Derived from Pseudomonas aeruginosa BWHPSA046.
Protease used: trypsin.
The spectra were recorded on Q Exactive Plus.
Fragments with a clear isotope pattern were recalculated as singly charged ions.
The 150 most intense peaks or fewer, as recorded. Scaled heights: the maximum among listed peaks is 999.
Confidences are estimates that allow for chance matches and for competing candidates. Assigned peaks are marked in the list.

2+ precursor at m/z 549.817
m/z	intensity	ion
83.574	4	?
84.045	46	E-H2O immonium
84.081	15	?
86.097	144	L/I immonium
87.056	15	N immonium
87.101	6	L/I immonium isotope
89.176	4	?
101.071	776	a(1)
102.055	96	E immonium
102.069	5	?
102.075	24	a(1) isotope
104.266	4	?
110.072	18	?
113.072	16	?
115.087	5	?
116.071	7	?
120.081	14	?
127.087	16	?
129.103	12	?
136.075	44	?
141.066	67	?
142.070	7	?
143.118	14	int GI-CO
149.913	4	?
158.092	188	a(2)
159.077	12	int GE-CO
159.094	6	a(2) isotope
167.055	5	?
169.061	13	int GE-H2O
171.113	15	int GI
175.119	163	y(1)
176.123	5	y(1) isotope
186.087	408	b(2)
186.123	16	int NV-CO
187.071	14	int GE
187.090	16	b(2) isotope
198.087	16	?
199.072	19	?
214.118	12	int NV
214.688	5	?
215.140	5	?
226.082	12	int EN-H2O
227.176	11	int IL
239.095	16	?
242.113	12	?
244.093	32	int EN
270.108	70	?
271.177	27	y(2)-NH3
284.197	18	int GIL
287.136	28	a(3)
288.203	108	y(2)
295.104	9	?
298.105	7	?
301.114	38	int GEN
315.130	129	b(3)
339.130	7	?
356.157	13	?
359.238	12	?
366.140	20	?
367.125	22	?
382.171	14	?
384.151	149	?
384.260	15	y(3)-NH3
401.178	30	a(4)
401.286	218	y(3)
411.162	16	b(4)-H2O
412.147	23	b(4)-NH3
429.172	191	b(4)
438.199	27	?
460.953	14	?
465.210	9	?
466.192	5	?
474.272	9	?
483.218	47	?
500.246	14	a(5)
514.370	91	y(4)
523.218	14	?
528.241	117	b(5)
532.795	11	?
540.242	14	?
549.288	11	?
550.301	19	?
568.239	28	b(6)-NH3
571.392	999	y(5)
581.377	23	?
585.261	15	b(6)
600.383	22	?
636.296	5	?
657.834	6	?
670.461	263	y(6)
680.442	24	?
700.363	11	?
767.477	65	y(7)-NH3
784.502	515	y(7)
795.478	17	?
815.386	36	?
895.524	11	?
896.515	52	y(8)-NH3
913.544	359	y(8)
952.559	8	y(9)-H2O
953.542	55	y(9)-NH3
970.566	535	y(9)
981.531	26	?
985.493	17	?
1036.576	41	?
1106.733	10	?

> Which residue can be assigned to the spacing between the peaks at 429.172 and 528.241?
A difference of 99.069 is observed; it matches valine (V), residue mass 99.068.

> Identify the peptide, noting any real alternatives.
{"[Carbamidomethyl]-AGENVGILLR": 0.85}

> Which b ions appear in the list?
b2, b3, b4, b5 and b6.

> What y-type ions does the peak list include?
y1, y2, y3, y4, y5, y6, y7, y8 and y9.

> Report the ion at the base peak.
The ion y(5) accounts for m/z 571.392: the last 5 residues (GILLR), charge 1+.